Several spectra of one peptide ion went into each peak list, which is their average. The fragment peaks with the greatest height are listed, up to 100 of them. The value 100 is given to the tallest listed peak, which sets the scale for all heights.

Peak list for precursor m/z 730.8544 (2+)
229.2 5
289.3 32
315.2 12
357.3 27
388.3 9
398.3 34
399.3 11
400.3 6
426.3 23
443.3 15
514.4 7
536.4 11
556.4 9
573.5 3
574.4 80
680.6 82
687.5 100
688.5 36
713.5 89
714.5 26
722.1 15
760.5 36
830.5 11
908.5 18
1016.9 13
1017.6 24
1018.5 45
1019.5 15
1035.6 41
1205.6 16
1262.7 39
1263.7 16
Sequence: TPGGIQFEGPGSDAK
Match probability: 99%
Other candidates: none
Molecular formula: C63H97N17O23
Calculated mass: 1459.6943 Da
Bond coverage: 7 of 14
Order not shown by the fragments: G4-I5, Q6-F7, P10-K15
Fragment matches: 574.4 y6, 760.5 y8, 1035.6 y10, 1205.6 y12, 1262.7 y13, 680.6 y14²⁺, 426.3 b5, 830.5 b8, 315.2 y3-H2O, 556.4 y6-H2O, 1017.6 y10-H2O, 1018.5 y10-NH3, 536.4 b6-H2O, 398.3 a5, 722.1 precursor-H2O²⁺, 1019.5 y10-NH3+i, 1263.7 y13+i

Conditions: The origin of the sample is Zea mays. Peptides were fragmented with HCD. Fragments were measured at unit resolution, so match them within 0.5 m/z.